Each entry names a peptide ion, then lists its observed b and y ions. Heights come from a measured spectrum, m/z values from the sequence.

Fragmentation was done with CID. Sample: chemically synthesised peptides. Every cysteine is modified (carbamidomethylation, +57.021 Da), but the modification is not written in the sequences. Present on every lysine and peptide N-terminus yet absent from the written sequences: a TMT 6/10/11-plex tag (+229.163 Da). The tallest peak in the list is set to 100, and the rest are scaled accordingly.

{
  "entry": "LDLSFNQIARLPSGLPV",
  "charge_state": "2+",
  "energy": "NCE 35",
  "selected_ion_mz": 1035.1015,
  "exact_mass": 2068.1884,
  "mz": [343.254, 458.281, 569.329, 571.365, 658.397, 682.413, 694.398, 750.940, 799.467, 805.466, 838.515, 842.983, 871.494, 909.552, 919.509, 928.036, 976.562, 1022.636, 1047.567, 1150.694, 1160.651, 1231.688, 1264.737, 1387.790, 1411.806, 1498.838, 1500.874, 1611.922, 1726.949, 1855.064],
  "intensity": [3, 21, 3, 5, 6, 1, 7, 8, 2, 3, 6, 4, 41, 8, 13, 100, 10, 2, 7, 3, 6, 5, 6, 5, 5, 8, 9, 14, 5, 4],
  "annotation": ["b1", "b2", "y6", "b3", "b4", "y7", "b10^2+", "b11^2+", "b12^2+", "b5", "y8", "b13^2+", "b14^2+", "y9", "b6", "b15^2+", "b16^2+", "y10", "b7", "y11", "b8", "b9", "y12", "b10", "y13", "y14", "b11", "y15", "y16", "b15"]
}

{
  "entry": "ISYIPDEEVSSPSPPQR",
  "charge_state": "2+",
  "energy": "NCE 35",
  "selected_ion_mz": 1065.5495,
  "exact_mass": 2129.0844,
  "mz": [343.254, 400.230, 430.286, 497.283, 584.315, 593.350, 664.310, 681.368, 706.434, 768.400, 769.378, 803.486, 855.432, 918.513, 954.500, 1047.556, 1083.543, 1176.599, 1212.585, 1275.667, 1327.612, 1362.699, 1424.665, 1449.731, 1537.749, 1633.816, 1700.813, 1787.845, 1955.980],
  "intensity": [8, 2, 14, 6, 1, 41, 2, 8, 50, 5, 2, 1, 8, 28, 11, 7, 7, 7, 35, 6, 3, 3, 100, 3, 11, 5, 5, 15, 1],
  "annotation": ["b1", "y3", "b2", "y4", "y5", "b3", "y12^2+", "y6", "b4", "y7", "y14^2+", "b5", "y8", "b6", "y9", "b7", "y10", "b8", "y11", "b9", "y12", "b10", "y13", "b11", "y14", "b13", "y15", "y16", "b16"]
}

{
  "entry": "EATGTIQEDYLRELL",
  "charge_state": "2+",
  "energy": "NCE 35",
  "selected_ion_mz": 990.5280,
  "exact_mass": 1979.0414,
  "mz": [359.213, 430.250, 525.777, 530.330, 531.298, 588.319, 643.414, 646.348, 689.367, 696.872, 725.383, 775.907, 802.451, 803.917, 806.477, 811.425, 868.439, 921.504, 924.981, 930.509, 1050.547, 1059.552, 1174.579, 1178.605, 1291.689, 1337.642, 1392.737, 1449.758, 1450.726, 1550.806, 1621.843],
  "intensity": [9, 6, 2, 2, 4, 3, 3, 2, 9, 1, 3, 4, 17, 14, 44, 3, 40, 11, 100, 13, 4, 8, 31, 7, 5, 5, 3, 8, 6, 6, 8],
  "annotation": ["b1", "b2", "y8^2+", "y4", "b3", "b4", "y5", "y10^2+", "b5", "y11^2+", "y12^2+", "y13^2+", "b6", "b12^2+", "y6", "y14^2+", "b13^2+", "y7", "b14^2+", "b7", "y8", "b8", "b9", "y9", "y10", "b10", "y11", "y12", "b11", "y13", "y14"]
}

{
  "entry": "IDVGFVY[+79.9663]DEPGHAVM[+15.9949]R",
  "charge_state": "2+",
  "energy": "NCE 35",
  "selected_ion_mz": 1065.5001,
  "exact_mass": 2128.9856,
  "mz": [343.254, 421.223, 458.281, 492.260, 557.350, 614.371, 629.319, 685.284, 686.340, 761.440, 783.393, 787.329, 819.874, 836.863, 855.392, 860.508, 894.377, 904.927, 912.436, 978.444, 1027.463, 1103.538, 1218.565, 1270.492, 1347.607, 1369.561, 1501.681, 1516.629, 1573.651, 1638.740, 1672.719, 1709.777, 1787.746, 1808.846, 1955.881],
  "intensity": [4, 2, 49, 4, 17, 10, 2, 2, 4, 16, 42, 1, 4, 2, 2, 21, 33, 2, 66, 4, 9, 6, 100, 11, 45, 6, 5, 5, 14, 4, 22, 2, 3, 4, 3],
  "annotation": ["b1", "y3", "b2", "y4", "b3", "b4", "y5", "y11^2+", "y6", "b5", "y7", "y13^2+", "b12^2+", "y14^2+", "b13^2+", "b6", "y15^2+", "b14^2+", "y8", "b15^2+", "y9", "b7", "b8", "y10", "b9", "y11", "b11", "y12", "y13", "b12", "y14", "b13", "y15", "b14", "b15"]
}

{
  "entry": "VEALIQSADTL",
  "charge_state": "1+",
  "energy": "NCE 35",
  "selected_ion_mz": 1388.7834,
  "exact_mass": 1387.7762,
  "mz": [458.281, 529.318, 642.402, 755.486, 883.545, 970.577, 1041.614, 1156.641, 1257.689],
  "intensity": [13, 21, 43, 52, 48, 25, 13, 100, 40],
  "annotation": ["b2", "b3", "b4", "b5", "b6", "b7", "b8", "b9", "b10"]
}

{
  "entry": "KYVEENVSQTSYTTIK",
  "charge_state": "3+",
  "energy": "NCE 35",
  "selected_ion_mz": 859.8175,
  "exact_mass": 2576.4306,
  "mz": [294.218, 376.276, 425.284, 489.360, 554.326, 587.428, 590.407, 611.348, 629.348, 660.882, 678.882, 691.455, 704.398, 750.491, 768.427, 800.425, 818.951, 849.560, 854.518, 862.467, 941.551, 943.999, 978.602, 994.522, 996.012, 1042.598, 1045.046, 1101.588, 1107.645, 1170.657, 1221.688, 1257.689, 1320.756, 1356.757, 1407.788, 1470.800, 1535.847, 1599.843, 1723.927, 1728.885, 1886.990],
  "intensity": [2, 67, 2, 53, 20, 3, 58, 98, 7, 64, 1, 100, 51, 6, 40, 7, 82, 10, 2, 2, 56, 48, 10, 53, 3, 57, 20, 33, 12, 14, 5, 27, 27, 3, 9, 6, 6, 2, 1, 3, 1],
  "annotation": ["b1^2+", "y1", "b3^2+", "y2", "b5^2+", "b1", "y3", "b6^2+", "y9^2+", "b7^2+", "y10^2+", "y4", "b8^2+", "b2", "b9^2+", "y12^2+", "b10^2+", "b3", "y5", "b11^2+", "y6", "b12^2+", "b4", "b13^2+", "y15^2+", "y7", "b14^2+", "b15^2+", "b5", "y8", "b6", "y9", "b7", "y10", "b8", "y11", "b9", "y12", "b11", "y13", "b12"]
}